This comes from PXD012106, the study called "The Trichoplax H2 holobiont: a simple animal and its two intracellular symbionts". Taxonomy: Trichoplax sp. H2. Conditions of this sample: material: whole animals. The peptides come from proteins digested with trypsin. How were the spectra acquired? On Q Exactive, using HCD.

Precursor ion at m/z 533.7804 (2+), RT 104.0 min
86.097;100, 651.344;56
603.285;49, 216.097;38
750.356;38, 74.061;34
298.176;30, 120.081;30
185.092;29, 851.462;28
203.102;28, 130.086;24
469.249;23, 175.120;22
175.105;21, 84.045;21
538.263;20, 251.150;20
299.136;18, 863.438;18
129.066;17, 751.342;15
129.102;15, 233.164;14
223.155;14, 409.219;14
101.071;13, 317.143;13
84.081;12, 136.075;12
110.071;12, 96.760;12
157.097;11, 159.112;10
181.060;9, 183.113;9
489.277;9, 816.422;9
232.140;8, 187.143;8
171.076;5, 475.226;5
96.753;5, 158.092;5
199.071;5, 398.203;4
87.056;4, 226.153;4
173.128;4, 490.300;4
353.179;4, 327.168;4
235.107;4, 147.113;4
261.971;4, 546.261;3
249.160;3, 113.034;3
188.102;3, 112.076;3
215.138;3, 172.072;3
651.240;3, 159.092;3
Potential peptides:
1. TNTVLEAYR	99%
PTMs: none
Elemental formula: C46H75N13O16
Error: +0.7 ppm
Matched intensity: 41%
Backbone bonds with an ion: 6 of 8
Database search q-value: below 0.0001
Order not fixed by the main ion series: T1-N2, A7-Y8
Peak assignments: 74.06 is a1 | 84.05 is imm. E-H2O | 86.10 is imm. L/I | 87.06 is imm. N | 136.08 is imm. Y | 158.09 is y1-NH3 | 175.12 is y1 | 188.10 is a2 | 199.07 is b2-NH3 | 216.10 is b2 | 299.14 is b3-H2O | 317.14 is b3 | 398.20 is b4-H2O | 409.22 is y3 | 538.26 is y4 | 651.34 is y5 | 851.46 is y7